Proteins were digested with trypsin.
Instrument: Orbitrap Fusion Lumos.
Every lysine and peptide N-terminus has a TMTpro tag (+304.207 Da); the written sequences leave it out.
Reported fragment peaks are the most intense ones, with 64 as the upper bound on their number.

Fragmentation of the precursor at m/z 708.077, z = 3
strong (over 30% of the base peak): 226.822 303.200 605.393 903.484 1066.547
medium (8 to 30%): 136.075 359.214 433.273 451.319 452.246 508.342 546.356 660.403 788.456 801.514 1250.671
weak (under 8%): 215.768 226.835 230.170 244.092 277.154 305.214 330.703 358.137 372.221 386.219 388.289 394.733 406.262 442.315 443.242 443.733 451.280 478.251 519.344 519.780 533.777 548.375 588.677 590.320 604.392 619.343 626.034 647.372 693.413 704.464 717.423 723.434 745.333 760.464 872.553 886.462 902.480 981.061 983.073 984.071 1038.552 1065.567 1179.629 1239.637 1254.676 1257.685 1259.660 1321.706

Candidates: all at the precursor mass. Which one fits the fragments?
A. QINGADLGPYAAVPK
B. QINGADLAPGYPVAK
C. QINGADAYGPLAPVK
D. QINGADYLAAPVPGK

The answer is QINGADYLAAPVPGK, option D. Matches (b and y ions) = 8 for A, 7 for B, 7 for C and 17 for D.

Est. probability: 99%
Labelled peaks: 451.319 is y1, 508.342 is y2, 605.393 is y3, 303.200 is y3^2, 704.464 is y4, 801.514 is y5, 872.553 is y6, 433.273 is b1, 546.356 is b2, 660.403 is b3, 717.423 is b4, 788.456 is b5, 903.484 is b6, 1066.547 is b7, 1179.629 is b8, 1250.671 is b9, 1321.706 is b10, 886.462 is b6-NH3, 760.464 is a5, 1038.552 is a7, 244.092 is int. GAD, 277.154 is int. YL, 358.137 is int. NGAD, 136.075 is Y immonium, 305.214 is cleaved tag